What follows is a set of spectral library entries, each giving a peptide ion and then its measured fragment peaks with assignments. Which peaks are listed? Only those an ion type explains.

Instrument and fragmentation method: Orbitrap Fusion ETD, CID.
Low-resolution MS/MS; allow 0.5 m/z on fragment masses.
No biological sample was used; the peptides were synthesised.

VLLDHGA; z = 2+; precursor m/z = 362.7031
512.3   100 (y5)
213.1   41 (b2)
185.2   38 (a2)
513.2   27 (y5 isotope)
625.4   7 (y6)
399.1   6 (y4)
353.7   5 (parent-H2O++)
326.2   3 (b3)
494.2   2 (y5-H2O)
626.3   2 (y6 isotope)
400.1   1 (y4 isotope)
Match probability: 99%

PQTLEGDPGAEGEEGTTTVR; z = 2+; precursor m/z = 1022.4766
1303.6   100 (y13)
1304.6   62 (y13 isotope)
741.4   44 (b7)
742.3   16 (b7 isotope)
949.5   13 (y9)
1475.7   12 (y15)
1013.7   11 (parent-H2O++)
723.4   10 (b7-H2O)
1476.6   8 (y15 isotope)
1095.5   5 (b11)
569.3   5 (b5)
763.4   4 (y7)
1604.7   4 (y16)
634.3   4 (y6)
950.5   4 (y9 isotope)
966.4   3 (b10)
1418.7   3 (y14)
1605.7   3 (y16 isotope)
1410.6   3 (b14)
1285.5   2 (y13-H2O)
1411.5   2 (b14 isotope)
1096.6   2 (b11 isotope)
931.6   2 (y9-H2O)
570.3   2 (b5 isotope)
476.2   2 (y4)
626.4   2 (b6)
309.1   2 (b3-H2O)
1869.8   2 (b19)
1281.6   2 (b13)
635.4   2 (y6 isotope)
440.3   2 (b4)
609.3   2 (b6-NH3)
967.4   2 (b10 isotope)
327.2   2 (b3)
Match probability: 99%